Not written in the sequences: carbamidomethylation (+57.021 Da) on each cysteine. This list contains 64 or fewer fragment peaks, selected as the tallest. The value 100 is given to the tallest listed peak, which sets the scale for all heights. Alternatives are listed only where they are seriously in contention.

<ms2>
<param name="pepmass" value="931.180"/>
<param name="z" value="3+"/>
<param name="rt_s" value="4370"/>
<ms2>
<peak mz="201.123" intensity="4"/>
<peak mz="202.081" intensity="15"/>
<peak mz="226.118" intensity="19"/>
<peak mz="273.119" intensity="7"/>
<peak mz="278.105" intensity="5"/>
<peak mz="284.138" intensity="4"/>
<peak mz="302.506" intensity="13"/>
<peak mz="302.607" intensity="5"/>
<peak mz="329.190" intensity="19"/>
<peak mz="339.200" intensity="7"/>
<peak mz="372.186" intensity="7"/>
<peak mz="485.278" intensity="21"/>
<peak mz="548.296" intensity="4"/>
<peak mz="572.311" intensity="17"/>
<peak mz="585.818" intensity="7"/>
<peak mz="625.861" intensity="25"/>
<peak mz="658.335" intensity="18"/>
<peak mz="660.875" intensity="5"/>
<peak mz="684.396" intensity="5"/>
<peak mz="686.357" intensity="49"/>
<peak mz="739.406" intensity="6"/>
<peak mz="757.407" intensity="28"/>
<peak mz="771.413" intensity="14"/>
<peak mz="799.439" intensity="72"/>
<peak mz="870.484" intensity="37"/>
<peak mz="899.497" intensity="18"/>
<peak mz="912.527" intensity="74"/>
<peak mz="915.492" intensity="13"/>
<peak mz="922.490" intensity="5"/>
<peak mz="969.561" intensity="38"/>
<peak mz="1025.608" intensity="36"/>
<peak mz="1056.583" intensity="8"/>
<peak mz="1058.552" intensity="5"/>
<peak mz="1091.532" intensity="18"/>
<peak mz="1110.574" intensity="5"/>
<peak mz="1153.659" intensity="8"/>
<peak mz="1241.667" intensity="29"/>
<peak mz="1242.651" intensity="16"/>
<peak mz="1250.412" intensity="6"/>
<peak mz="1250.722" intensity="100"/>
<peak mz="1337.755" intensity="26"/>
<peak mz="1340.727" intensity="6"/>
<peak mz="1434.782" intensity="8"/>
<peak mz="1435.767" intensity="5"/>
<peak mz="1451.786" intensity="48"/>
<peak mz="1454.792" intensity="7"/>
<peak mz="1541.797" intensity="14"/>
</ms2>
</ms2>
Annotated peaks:
ion	m/z
int(NS)	202.081
int(PQ)	226.118
int(SGGA)	273.119
y_3	329.190
int(PQI)	339.200
int(AVNS)	372.186
y_5	485.278
b_11-18(2+)	548.296
y_6	572.311
b_12(2+)	585.818
y_12(2+)	625.861
b_6	658.335
y_13-17(2+)	660.875
y_7	686.357
b_7-18	739.406
b_7	757.407
b_16(2+)	771.413
y_8	799.439
b_8	870.484
y_9	912.527
b_9	969.561
y_10	1025.608
b_10	1056.583
y_11	1153.659
b_13	1241.667
y_12	1250.722
y_13	1337.755
b_14	1340.727
y_14-17	1434.782
y_14	1451.786
b_15	1454.792
b_16	1541.797
Sequence: VSVDKEVIVSGGAVNSPQILLNSGVGPR
ID confidence: secure, 99%
Modified residues: none
Matched intensity: 86%
Source protein: Glucose-methanol-choline oxidoreductase N-terminal domain-containing protein (A0A7M7G9C6)
Residues: 301-328
Taxon: Nasonia vitripennis
Precursor neutral mass: 2790.518 Da

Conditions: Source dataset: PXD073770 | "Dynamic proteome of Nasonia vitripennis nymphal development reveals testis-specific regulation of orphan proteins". Organism: Nasonia vitripennis. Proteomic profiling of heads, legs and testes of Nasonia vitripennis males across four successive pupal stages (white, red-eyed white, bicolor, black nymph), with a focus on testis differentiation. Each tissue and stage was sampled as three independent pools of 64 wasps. Digestion was done with trypsin. What were the spectra measured on? Q Exactive HF.